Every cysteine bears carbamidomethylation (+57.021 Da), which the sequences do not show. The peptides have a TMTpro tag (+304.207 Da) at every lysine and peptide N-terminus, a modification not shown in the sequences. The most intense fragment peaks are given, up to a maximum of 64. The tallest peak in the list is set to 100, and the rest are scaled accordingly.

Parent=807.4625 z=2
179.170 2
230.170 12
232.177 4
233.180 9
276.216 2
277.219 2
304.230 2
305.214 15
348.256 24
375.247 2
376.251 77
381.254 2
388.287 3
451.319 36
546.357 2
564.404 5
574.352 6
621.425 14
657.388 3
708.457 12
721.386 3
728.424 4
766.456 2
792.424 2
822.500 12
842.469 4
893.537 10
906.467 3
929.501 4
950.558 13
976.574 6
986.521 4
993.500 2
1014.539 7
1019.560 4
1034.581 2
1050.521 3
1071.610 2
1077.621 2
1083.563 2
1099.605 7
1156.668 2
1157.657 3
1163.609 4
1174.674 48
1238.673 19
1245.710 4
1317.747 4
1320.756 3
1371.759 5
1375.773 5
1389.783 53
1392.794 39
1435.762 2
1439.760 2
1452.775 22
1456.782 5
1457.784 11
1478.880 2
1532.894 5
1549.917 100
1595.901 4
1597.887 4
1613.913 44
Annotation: {"305.214": "whole tag", "348.256": "a1", "376.251": "b1", "451.319": "y1", "546.357": "a3", "564.404": "y2", "574.352": "b3", "621.425": "y3", "657.388": "b4-CH4SO", "708.457": "y4", "721.386": "b4", "728.424": "b5-CH4SO", "792.424": "b5", "822.500": "y5", "842.469": "b6-CH4SO", "893.537": "y6", "906.467": "b6", "929.501": "b7-CH4SO", "976.574": "y7-CH4SO", "986.521": "b8-CH4SO", "993.500": "b7", "1050.521": "b8", "1077.621": "y8-CH4SO", "1099.605": "b9-CH4SO", "1163.609": "b9", "1174.674": "y9-CH4SO", "1238.673": "y9", "1613.913": "p"}
Candidates, best first:
1. APTM(ox)ANSGIK	almost certain
Molecular formula: C57[13C]14H122N14[15N]4O21S
Monoisotopic mass: 1612.9104 Da
Precursor mass error: +0.0 ppm
Explained intensity: 52%
Source protein: Aminoacyl tRNA synthase complex-interacting multifunctional protein 1 isoform X1 (AIMP1, A0A9F2WAR0)
Position in protein: 308-317
Taxon: Python bivittatus
Measured neutral mass: 1612.910 Da
Order taken from the database: P2-T3

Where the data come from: The analysed material came from Python bivittatus. Experimental condition: material: heart ventricle tissue; mixed: pooled feeding timepoints (TMT multiplex). The protease used was trypsin. The instrument was Q Exactive HF-X. Fragments with a clear isotope pattern were recalculated as singly charged ions.